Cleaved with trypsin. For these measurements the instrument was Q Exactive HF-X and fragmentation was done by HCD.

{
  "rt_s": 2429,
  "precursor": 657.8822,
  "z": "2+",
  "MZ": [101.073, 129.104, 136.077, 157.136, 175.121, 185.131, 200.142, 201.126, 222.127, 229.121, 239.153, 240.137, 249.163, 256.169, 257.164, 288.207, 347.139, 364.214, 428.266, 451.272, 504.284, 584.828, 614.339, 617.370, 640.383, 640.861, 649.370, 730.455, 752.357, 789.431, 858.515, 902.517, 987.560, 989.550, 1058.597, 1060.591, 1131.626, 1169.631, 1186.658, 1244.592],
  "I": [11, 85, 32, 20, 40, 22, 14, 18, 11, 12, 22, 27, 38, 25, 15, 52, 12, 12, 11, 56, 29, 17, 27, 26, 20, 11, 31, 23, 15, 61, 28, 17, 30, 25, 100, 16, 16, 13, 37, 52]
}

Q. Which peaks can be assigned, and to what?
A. 175.121 -> y1 +R, 288.207 -> y2 +I, 504.284 -> y4 +SE, 617.370 -> y5 +I, 730.455 -> y6 +L, 858.515 -> y7 +Q, 987.560 -> y8 +E, 1058.597 -> y9 +A, 1186.658 -> y10 +Q, 257.164 -> b2 +KQ, 1169.631 -> y10-17, 584.828 -> y10-18(2+), 239.153 -> b2-18, 240.137 -> b2-17, 649.370 -> prec-17(2+), 201.126 -> int. IS, 101.073 -> immonium Q

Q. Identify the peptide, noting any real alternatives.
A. KQAEQLISEIR, firm, 99%
Likely also present: AIAASIGSNASVVR [z=2] - 185.131 -> b2, 256.169 -> b3, 789.431 -> y8, 902.517 -> y9, 989.550 -> y10, 1060.591 -> y11, 1131.626 -> y12